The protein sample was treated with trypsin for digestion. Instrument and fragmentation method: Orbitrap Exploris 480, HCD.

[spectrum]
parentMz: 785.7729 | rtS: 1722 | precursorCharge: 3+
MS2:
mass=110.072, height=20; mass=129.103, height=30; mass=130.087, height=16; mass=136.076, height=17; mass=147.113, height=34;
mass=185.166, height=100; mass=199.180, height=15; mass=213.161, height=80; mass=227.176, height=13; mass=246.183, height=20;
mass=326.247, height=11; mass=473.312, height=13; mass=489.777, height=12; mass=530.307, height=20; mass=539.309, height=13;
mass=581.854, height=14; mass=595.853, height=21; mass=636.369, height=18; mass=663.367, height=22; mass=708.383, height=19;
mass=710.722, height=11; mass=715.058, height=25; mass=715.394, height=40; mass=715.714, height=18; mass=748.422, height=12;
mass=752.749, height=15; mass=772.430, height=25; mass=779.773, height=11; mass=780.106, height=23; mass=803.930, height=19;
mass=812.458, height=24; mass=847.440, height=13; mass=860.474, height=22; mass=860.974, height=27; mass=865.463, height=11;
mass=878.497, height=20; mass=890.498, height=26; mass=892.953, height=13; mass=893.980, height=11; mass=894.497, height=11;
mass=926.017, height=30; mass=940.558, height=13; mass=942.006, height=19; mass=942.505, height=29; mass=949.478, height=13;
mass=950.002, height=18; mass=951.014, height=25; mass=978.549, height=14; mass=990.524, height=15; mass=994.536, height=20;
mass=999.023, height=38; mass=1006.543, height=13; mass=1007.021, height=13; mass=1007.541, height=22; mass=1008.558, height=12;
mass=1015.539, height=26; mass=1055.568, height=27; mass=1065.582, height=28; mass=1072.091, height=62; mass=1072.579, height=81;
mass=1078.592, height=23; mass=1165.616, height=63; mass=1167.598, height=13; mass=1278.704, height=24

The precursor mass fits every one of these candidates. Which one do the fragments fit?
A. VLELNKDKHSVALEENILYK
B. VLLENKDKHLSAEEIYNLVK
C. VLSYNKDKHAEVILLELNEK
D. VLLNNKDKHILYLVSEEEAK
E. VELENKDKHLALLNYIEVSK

VLLENKDKHLSAEEIYNLVK (B). The b and y ion matches total 12 for A, 26 for B, 3 for C, 5 for D and 2 for E.

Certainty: 99%
Assignments: imm H at 110.07; y1-H2O+ at 129.10; y1-NH3+ at 130.09; imm Y at 136.08; y1+ at 147.11; a2+ at 185.17; LL-CO internal at 199.18; b2+ at 213.16; LL internal at 227.18; y2+ at 246.18; b3+ at 326.25; y4+ at 473.31; b9-H2O++ at 530.31; b9++ at 539.31; b10++ at 595.85; y5+ at 636.37; y12++ at 708.38; y18+++ at 715.06; y18+++ M+1 at 715.39; y19+++ at 752.75; y13++ at 772.43; p-H2O+++ at 779.77; p-NH3+++ at 780.11; b14++ at 803.93; b7+ at 812.46; b15++ at 860.47; b15++ M+1 at 860.97; y7+ at 878.50; y15++ at 893.98; b8+ at 940.56; b16++ at 942.01; y16-NH3++ at 942.51; y16++ at 951.01; y8-NH3+ at 990.52; b17++ at 999.02; y17-H2O++ at 1006.54; y17-NH3++ at 1007.02; y8+ at 1007.54; y17++ at 1015.54; b18++ at 1055.57; y18++ at 1072.09; y9+ at 1078.59; y10+ at 1165.62; y11+ at 1278.70